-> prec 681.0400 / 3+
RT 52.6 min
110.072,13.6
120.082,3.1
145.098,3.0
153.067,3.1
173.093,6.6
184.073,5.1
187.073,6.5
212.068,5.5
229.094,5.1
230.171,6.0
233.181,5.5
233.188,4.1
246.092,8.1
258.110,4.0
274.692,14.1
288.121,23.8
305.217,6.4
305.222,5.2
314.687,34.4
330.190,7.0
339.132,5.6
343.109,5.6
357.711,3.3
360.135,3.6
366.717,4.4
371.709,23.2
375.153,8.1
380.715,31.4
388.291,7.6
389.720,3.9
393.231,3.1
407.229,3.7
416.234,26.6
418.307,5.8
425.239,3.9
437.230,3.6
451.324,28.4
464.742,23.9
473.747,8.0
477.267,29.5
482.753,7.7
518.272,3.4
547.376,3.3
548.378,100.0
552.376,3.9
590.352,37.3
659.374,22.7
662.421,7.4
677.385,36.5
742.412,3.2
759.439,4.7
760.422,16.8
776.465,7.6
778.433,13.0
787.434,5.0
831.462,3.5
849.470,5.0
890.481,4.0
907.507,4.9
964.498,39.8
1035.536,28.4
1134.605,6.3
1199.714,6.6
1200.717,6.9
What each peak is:
y1	451.324
y2	548.378
y2^2	274.692
y3	662.421
y4	776.465
y5	907.507
b2	477.267
b3	590.352
b4	677.385
b5	778.433
b6	849.470
b7	964.498
b8	1035.536
b9	1134.605
y4-NH3	759.439
y5-NH3	890.481
b4-H2O	659.374
b5-H2O	760.422
b6-H2O	831.462
int(TA-CO)	145.098
int(TA)	173.093
int(AD)	187.073
int(NN)	229.094
int(MN)	246.092
int(ADA)	258.110
int(TAD)	288.121
int(MNN)	360.135
int(STAD)	375.153
whole tag	305.217
Likeliest peptide: [+304.2071]-GDLSTADAVMNNPK[+304.2071], 0.99
Mods: a TMTpro tag on the N-terminus and a TMTpro tag on K14
Calculated mass: 2040.0807 Da
Error: +8.6 ppm
Explained intensity: 62%
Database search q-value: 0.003
Protein: Hemoglobin subunit beta (HBB, P02070)
Residues: 45-58
Measured neutral mass: 2040.098 Da
Stretches of unproven order: G1-D2

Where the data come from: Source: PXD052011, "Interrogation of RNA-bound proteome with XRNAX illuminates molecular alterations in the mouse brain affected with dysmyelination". Sample from Mus musculus. Sample conditions: material: whole brain. Digest: trypsin. The fragmentation method was HCD, and the measurements were made on Q Exactive HF-X.